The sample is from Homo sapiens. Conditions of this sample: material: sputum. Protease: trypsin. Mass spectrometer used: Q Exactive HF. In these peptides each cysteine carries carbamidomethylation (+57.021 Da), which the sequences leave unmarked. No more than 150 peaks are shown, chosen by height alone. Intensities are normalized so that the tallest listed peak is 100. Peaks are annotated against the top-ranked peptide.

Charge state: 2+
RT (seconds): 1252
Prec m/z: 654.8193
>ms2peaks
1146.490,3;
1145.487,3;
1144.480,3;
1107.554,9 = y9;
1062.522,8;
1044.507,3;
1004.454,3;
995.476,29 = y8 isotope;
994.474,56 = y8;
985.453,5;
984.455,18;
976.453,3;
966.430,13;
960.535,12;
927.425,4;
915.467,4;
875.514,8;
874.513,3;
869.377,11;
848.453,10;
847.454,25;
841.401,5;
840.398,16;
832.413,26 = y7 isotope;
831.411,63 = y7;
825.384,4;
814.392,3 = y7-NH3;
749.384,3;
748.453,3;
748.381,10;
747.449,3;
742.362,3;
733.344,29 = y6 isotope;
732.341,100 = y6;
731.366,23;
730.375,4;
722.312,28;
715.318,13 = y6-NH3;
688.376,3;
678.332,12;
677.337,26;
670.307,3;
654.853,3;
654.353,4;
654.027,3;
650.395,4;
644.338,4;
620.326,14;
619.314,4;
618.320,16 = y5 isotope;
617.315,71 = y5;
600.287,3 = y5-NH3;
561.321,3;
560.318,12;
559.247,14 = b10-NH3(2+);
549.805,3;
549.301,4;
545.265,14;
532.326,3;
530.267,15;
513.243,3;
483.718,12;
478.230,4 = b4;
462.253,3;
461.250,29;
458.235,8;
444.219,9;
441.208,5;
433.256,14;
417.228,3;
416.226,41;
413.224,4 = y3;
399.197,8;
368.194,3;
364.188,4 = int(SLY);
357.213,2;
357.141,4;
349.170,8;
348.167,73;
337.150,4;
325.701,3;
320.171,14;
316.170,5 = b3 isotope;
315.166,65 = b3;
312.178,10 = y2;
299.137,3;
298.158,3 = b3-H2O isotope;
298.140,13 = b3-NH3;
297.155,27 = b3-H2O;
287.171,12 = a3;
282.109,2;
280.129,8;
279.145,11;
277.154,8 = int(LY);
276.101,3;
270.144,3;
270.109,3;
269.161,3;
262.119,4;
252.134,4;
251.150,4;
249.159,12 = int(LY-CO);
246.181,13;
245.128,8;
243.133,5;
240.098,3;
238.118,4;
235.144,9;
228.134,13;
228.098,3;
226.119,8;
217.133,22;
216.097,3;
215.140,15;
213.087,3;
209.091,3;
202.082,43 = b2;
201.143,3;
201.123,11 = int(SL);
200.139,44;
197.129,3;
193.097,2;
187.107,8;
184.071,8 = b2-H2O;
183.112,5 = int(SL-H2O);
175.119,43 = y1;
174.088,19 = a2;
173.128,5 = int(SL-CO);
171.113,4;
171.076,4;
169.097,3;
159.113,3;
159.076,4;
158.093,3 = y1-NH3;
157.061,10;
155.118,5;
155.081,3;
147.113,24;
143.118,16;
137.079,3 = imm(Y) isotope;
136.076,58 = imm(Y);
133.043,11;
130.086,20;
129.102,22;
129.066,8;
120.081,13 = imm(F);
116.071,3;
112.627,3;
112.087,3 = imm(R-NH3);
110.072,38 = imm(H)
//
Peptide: NSLYVN[Deamidated]GFTHR
Conf.: 99%
Molecular formula: C58H85N17O18
Backbone bonds with an ion: 8 of 10
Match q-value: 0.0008
From protein: Mucin-16 (MUC16, Q8WXI7)
Stretches of unproven order: N1-S2, G7-F8